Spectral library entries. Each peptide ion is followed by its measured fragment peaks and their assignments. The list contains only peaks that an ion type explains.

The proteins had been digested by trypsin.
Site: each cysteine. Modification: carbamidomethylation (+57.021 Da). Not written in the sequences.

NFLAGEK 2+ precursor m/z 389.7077
84.081	32	imm. K-NH3
86.097	87	imm. L/I
87.056	27	a1
120.081	60	imm. F
129.102	44	y1-H2O
130.086	22	y1-NH3
147.113	40	y1
234.123	83	a2
245.092	6	b2-NH3
258.146	6	y2-H2O
262.118	6	b2
276.155	10	y2
333.176	47	y3
404.213	100	y4
517.297	65	y5
Confidence in the match: high